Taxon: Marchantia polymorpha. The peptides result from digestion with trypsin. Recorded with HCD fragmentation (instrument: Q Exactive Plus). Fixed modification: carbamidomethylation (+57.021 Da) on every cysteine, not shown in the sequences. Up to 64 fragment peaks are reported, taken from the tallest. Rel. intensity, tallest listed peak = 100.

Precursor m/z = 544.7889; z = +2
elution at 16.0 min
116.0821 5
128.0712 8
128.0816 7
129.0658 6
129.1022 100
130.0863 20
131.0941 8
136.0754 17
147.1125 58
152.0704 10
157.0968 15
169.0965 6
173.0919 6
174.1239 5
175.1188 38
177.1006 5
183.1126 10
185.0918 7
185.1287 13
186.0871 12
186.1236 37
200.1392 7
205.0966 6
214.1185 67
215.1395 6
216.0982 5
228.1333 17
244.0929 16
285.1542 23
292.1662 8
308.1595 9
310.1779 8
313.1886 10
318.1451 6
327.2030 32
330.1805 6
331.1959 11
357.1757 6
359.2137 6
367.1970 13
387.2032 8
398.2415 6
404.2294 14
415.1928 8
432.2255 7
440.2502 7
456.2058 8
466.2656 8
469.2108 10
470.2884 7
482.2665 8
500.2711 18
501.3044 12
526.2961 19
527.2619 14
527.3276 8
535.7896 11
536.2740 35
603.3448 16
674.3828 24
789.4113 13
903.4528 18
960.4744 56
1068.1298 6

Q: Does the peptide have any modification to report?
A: Negative.

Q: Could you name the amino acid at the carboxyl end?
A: R, arginine.

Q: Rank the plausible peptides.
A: KGNDASIVER - 99%

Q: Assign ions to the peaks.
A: 960.4744 is y9 | 175.1188 is y1 | 186.1236 is b2 | 536.2740 is precursor-NH3²⁺ | 674.3828 is y6 | 903.4528 is y8 | 603.3448 is y5 | 789.4113 is y7 | 415.1928 is b4 | 169.0965 is b2-NH3

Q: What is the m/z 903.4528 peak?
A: That peak, m/z 903.4528, is y8: the last 8 residues (NDASIVER), charge 1+.

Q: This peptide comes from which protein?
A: DUF726 domain-containing protein (AXG93_2381s1060, A0A176VNF0), residues 663 to 672; the same sequence is also encoded elsewhere (other genes: 1).

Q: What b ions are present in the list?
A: b2 and b4.